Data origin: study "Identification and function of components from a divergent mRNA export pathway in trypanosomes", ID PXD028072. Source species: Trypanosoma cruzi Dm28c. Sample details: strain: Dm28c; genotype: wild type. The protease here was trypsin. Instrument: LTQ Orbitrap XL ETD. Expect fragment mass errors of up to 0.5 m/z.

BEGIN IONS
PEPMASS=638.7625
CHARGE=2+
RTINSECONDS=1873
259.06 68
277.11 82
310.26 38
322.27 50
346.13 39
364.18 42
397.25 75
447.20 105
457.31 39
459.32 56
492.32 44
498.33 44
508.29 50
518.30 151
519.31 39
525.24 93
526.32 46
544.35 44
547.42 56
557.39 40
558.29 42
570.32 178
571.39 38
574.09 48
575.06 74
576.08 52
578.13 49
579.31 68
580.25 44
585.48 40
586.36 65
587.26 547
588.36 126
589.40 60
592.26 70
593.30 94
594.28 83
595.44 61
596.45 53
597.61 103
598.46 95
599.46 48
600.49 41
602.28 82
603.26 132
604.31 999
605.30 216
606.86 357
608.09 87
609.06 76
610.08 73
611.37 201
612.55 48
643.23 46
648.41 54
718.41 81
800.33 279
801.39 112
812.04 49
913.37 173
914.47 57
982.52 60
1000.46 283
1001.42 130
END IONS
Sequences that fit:
1) M[+15.9949]ESLC[+57.0215]DQSYK 98%
Mods: oxidation on M1 and carbamidomethylation on C5; Theoretical neutral mass: 1275.5111 Da; Share of listed intensity explained: 24%; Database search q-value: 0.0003; Source protein: Pyruvate dehydrogenase E1 component subunit alpha (TCDM_05264, V5AZ52); Protein positions: 60-69; Protein's organism: Trypanosoma cruzi; Order not shown by the fragments: M1-E2, C5-D6, Y9-K10
Peak assignments:
1000.46  y8
800.33  y6
913.37  y7
1001.42  y8 M+1
801.39  y6 M+1
525.24  y4
277.11  b2
397.25  y3
259.06  b2-H2O
982.52  y8-H2O
914.47  y7 M+1
459.32  b4-H2O
508.29  y4-NH3
364.18  b3
457.31  y7^2
346.13  b3-H2O
310.26  y2